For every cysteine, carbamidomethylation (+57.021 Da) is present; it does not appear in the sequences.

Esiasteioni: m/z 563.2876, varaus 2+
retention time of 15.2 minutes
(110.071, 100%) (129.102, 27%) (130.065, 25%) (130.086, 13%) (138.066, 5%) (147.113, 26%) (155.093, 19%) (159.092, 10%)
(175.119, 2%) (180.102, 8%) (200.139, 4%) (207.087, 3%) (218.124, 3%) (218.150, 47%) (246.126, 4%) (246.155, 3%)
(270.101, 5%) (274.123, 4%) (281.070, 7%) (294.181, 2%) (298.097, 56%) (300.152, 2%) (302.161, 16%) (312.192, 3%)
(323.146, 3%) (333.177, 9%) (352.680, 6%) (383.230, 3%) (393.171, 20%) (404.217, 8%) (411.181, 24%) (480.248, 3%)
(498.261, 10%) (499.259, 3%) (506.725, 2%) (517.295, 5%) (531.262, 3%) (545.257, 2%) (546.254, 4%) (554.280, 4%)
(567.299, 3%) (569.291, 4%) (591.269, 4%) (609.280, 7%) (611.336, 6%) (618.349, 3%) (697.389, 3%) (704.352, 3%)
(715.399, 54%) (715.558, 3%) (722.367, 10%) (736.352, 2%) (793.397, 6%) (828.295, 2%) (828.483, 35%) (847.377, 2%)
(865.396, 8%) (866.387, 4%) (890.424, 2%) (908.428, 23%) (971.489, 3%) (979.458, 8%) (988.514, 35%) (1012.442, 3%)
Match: HCLPTLADAK, probability 99%
Mods: only the fixed ones
Formula: C48H80N14O15S
Calculated mass: 1124.5648 Da
Precursor error: -3.7 ppm
Intensity explained: 77%
Protein: BRCA1-A complex subunit RAP80 (UIMC1, Q96RL1)
Location: 256-265
Species: Homo sapiens
Annotation: 110.071 = Imm-H; 298.097 = b2; 715.399 = y7; 218.150 = y2; 988.514 = y9; 828.483 = y8; 129.102 = y1-H2O; 147.113 = y1; 411.181 = b3; 908.428 = b8; 393.171 = b3-H2O; 130.086 = y1-NH3; 722.367 = b6; 333.177 = y3; 979.458 = b9; 404.217 = y4; 609.280 = b5; 793.397 = b7; 352.680 = b6-H2O++; 517.295 = y5; 270.101 = a2; 200.139 = y2-H2O; 591.269 = b5-H2O; 554.280 = parent-H2O++; 569.291 = internal PTLADA; 246.126 = internal CL-CO; 274.123 = internal CL; 618.349 = y6; 383.230 = internal PTLA; 697.389 = y7-H2O; 971.489 = y9-NH3; 312.192 = internal LPT; 704.352 = b6-H2O; 890.424 = b8-H2O; 294.181 = internal LPT-H2O

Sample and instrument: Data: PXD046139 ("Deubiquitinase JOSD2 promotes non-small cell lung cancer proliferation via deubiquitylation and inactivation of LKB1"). Species: Homo sapiens. Proteolytic enzyme: trypsin. MS2 spectra: HCD, acquired on Q Exactive Plus.